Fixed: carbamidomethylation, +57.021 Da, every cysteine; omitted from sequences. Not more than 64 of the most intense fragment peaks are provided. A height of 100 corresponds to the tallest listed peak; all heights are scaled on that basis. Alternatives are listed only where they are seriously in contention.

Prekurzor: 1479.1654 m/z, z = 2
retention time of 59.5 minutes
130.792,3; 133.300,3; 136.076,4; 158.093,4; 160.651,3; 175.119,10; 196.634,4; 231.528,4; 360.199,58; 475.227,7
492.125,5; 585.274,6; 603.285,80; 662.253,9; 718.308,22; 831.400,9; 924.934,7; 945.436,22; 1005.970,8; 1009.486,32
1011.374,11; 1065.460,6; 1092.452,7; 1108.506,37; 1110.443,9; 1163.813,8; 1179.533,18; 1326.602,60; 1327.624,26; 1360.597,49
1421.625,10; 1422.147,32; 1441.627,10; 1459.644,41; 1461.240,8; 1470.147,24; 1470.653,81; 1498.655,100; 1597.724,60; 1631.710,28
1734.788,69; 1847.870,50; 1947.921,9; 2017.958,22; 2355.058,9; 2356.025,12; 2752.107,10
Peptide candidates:
1. DTQ(deam)QGMYDAVLHVGDFAYNLDQDNAR: 65%
2. DTQQ(deam)GMYDAVLHVGDFAYNLDQDNAR: 25%
Same sequence; the site is what is uncertain.
Protein match: Acid phosphatase type 7 (ACP7, Q6ZNF0); Protein positions: 156-181; Protein's organism: Homo sapiens; Observed mass: 2956.316 Da
Assignments, taking the likeliest candidate: 175.119: y1, 360.199: y3, 475.227: y4, 603.285: y5, 718.308: y6, 831.400: y7, 945.436: y8, 1108.506: y9, 1179.533: y10, 1326.602: y11, 1441.627: y12, 1498.655: y13, 1597.724: y14, 1734.788: y15, 1847.870: y16, 2017.958: y18, 1009.486: y18^2+, 1421.625: y25^2+, 662.253: b6, 1011.374: b9, 1110.443: b10, 1360.597: b12, 1459.644: b13, 1631.710: b15, 2355.058: b21, 158.093: y1-NH3, 585.274: y5-H2O, 1092.452: b10-H2O, 1470.147: prec-H2O^2+, 1470.653: prec-NH3^2+, 136.076: immonium Y

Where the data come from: The sample comes from Homo sapiens. Protein digestion was performed with trypsin. The peptide ions were fragmented by HCD.